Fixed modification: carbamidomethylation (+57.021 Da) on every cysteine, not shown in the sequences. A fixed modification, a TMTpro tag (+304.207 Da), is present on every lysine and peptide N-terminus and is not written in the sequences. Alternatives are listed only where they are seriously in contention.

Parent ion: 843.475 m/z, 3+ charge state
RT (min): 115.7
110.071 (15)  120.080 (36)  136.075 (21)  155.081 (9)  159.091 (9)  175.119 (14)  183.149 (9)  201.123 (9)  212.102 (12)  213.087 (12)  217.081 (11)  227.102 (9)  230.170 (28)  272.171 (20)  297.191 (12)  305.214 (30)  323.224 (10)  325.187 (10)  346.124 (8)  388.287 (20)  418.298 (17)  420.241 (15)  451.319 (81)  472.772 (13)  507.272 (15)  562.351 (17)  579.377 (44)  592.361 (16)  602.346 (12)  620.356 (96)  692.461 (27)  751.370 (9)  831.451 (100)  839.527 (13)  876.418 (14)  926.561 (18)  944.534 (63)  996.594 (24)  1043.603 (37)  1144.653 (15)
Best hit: DSLPGGIVTDETLSFIQK, 99%
Mods: only the fixed ones
Molecular formula: C101[13C]14H188N22[15N]4O36
Bonds covered: 12 of 17
Protein match: Interleukin-1 receptor accessory protein (Il1rap, Q61730)
Residues: 443-460
Organism: Mus musculus
Neutral mass: 2527.403 Da
Order taken from the database: P4-G6, D10-L13
Assigned peaks: 831.451: b6, 620.356: b3, 451.319: y1, 944.534: b7, 579.377: y2, 1043.603: b8, 120.080: imm(F), 305.214: tag ion, 692.461: y3, 926.561: y5, 562.351: y2-NH3, 592.361: a3, 507.272: b2, 1144.653: b9, 420.241: b1, 839.527: y4, 212.102: int(PGG), 602.346: b3-H2O, 217.081: int(TD), 325.187: int(LPGG), 201.123: int(SL), 155.081: int(PG), 346.124: int(TDE)

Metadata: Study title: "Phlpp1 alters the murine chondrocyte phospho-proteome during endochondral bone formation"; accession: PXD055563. The sample derives from Mus musculus. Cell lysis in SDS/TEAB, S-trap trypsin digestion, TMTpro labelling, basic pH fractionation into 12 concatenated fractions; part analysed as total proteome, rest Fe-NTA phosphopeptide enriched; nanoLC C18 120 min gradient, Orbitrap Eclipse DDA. The sample: material: chondrocytes; extract: total protein (unenriched); fraction: 04. Proteins were subjected to digestion with trypsin.